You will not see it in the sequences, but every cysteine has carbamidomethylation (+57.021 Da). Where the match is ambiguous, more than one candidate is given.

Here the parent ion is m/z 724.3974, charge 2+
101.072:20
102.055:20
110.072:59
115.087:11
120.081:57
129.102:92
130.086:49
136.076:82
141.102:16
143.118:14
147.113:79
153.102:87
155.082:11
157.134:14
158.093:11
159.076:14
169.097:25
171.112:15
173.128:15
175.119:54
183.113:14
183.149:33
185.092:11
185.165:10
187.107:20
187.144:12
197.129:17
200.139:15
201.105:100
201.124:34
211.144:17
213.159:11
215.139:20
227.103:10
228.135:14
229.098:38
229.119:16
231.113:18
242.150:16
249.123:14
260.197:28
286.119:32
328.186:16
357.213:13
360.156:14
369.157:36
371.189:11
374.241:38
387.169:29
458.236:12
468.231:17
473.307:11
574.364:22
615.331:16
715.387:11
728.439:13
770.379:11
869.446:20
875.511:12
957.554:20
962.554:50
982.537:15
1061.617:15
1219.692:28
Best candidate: PMGTVSSTITVNIK
How sure: 99%
Modified residues: none | Monoisotopic mass: 1446.7752 Da | Precursor mass error: +3.5 ppm | Explained intensity: 42% | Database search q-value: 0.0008 | From protein: IgGFc_binding domain-containing protein (dod-19, O61874) | Protein positions: 256-269 | Protein's organism: Caenorhabditis elegans | Precursor neutral mass: 1446.780 Da
Fragment annotation: 147.113 [y1] | 260.197 [y2] | 374.241 [y3] | 473.307 [y4] | 574.364 [y5] | 875.511 [y8] | 962.554 [y9] | 1061.617 [y10] | 1219.692 [y12] | 229.098 [b2] | 286.119 [b3] | 387.169 [b4] | 129.102 [y1-H2O] | 130.086 [y1-NH3] | 357.213 [y3-NH3] | 369.157 [b4-H2O] | 468.231 [b5-H2O] | 201.105 [a2] | 715.387 [parent-H2O^2+]

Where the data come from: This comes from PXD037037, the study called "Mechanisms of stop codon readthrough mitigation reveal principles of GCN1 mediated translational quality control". The study covers Caenorhabditis elegans and Homo sapiens. Proteolysis: trypsin. Precursors were fragmented using HCD; instrument: Q Exactive HF.